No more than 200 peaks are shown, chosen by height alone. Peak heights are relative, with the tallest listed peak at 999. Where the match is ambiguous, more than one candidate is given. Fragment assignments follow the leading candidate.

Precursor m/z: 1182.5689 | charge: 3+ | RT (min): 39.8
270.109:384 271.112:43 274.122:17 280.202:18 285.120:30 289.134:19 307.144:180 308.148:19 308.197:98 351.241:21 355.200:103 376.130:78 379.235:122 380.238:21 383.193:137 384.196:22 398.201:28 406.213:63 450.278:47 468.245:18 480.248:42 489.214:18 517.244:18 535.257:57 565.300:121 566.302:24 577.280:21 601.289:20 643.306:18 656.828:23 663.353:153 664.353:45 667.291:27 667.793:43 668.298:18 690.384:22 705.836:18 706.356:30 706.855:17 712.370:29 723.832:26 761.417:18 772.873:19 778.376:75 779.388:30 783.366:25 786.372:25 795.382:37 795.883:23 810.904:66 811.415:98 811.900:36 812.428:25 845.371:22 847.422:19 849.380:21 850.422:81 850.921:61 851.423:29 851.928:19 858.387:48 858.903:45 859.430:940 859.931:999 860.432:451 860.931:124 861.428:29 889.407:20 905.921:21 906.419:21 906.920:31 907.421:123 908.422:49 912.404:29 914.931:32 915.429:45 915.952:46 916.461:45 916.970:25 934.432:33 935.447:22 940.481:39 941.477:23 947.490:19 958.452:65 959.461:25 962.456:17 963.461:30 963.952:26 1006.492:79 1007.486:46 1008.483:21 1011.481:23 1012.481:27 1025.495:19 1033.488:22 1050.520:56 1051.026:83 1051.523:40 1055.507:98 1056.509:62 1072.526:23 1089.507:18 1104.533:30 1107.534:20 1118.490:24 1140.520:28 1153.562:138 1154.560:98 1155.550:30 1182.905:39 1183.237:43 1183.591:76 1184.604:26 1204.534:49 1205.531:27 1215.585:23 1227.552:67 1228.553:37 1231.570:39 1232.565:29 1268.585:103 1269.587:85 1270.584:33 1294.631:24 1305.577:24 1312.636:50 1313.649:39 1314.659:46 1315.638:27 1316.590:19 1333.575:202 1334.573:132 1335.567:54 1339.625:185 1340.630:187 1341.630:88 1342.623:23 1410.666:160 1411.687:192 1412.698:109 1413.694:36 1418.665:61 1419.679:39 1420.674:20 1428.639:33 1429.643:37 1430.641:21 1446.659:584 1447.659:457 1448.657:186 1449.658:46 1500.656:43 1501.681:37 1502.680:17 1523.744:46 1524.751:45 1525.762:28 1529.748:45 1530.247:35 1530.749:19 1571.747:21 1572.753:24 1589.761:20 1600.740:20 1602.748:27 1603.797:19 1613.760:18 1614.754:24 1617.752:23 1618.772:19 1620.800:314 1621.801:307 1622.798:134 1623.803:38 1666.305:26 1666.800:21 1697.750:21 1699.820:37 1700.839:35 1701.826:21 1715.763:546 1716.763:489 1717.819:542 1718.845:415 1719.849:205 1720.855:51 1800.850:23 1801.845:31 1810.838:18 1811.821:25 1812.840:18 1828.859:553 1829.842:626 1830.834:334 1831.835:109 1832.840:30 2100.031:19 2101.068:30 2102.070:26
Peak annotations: 307.144 is y2; 406.213 is y3; 535.257 is y4; 663.353 is y5; 778.376 is y6; 907.421 is y7; 1006.492 is y8; 1153.562 is y9; 577.280 is y9++; 1268.585 is y10; 1339.625 is y11; 1410.666 is y12; 705.836 is y12++; 1523.744 is y13; 1620.800 is y14; 810.904 is y14++; 859.430 is y15++; 2100.031 is y19; 1050.520 is y19++; 376.130 is b3; 489.214 is b4; 1089.507 is b9; 1204.534 is b10; 1333.575 is b11; 667.291 is b11++; 1446.659 is b12; 723.832 is b12++; 1600.740 is b14; 1715.763 is b15; 858.387 is b15++; 1828.859 is b16; 914.931 is b16++; 963.461 is b17++; 289.134 is y2-H2O; 517.244 is y4-H2O; 889.407 is y7-H2O; 850.422 is y15-H2O++; 1428.639 is b12-H2O; 1429.643 is b12-NH3; 1697.750 is b15-H2O; 849.380 is b15-H2O++; 1810.838 is b16-H2O; 1811.821 is b16-NH3; 905.921 is b16-H2O++; 1305.577 is a11; 1418.665 is a12; 1800.850 is a16; 270.109 is int. PGD; 274.122 is int. C(+57.02)L; 308.197 is int. LPP; 379.235 is int. PPLA; 383.193 is int. LPGD; 468.245 is int. PLAAD; 480.248 is int. PGDLP; 565.300 is int. PPLAAD; 271.112 is int. PGD M+1; 308.148 is y2 M+1; 380.238 is int. PPLA M+1; 384.196 is int. LPGD M+1; 566.302 is int. PPLAAD M+1; 664.353 is y5 M+1; 667.793 is b11++ M+1; 668.298 is b11++ M+2; 850.921 is y15-H2O++ M+1; 851.423 is y15-H2O++ M+2; 851.928 is y15-H2O++ M+3; 859.931 is y15++ M+1; 860.432 is y15++ M+2; 860.931 is y15++ M+3; 906.419 is b16-H2O++ M+1; 906.920 is b16-H2O++ M+2; 908.422 is y7 M+1; 915.429 is b16++ M+1; 1007.486 is y8 M+1; 1008.483 is y8 M+2; 1051.026 is y19++ M+1; 1051.523 is y19++ M+2; 1154.560 is y9 M+1; 1205.531 is b10 M+1; 1269.587 is y10 M+1; 1270.584 is y10 M+2; 1334.573 is b11 M+1; 1335.567 is b11 M+2; 1340.630 is y11 M+1; 1341.630 is y11 M+2; 1342.623 is y11 M+3; 1419.679 is a12 M+1; 1420.674 is a12 M+2; 1430.641 is b12-NH3 M+1; 1447.659 is b12 M+1; 1448.657 is b12 M+2; 1449.658 is b12 M+3; 1524.751 is y13 M+1; 1525.762 is y13 M+2; 1621.801 is y14 M+1; 1622.798 is y14 M+2; 1623.803 is y14 M+3; 1716.763 is b15 M+1; 1801.845 is a16 M+1; 1812.840 is b16-NH3 M+1
Peptide call: SQC(+57.02)LSEVERDELPGDLPPLAADFVEDKEVC(+57.02)K
Match probability: 99%
Modified residues: carbamidomethylation on C3 and carbamidomethylation on C30
Molecular formula: C151H241N39O55S2
Calculated monoisotopic mass: 3544.6702 Da
Error: +4.1 ppm
Share of listed intensity explained: 67%
Backbone bonds with an ion: 22 of 30
Order not shown by the fragments: S1-C3, S5-R9, P13-G14, C30-K31

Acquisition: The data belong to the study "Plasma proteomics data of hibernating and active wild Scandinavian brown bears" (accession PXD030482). Sample from Ursus arctos arctos. Sample details: material: blood plasma (EDTA); extract: 50K MWCO filter permeate. Proteolysis: trypsin. Mass spectrometer: Q Exactive HF. Fragmentation method: HCD.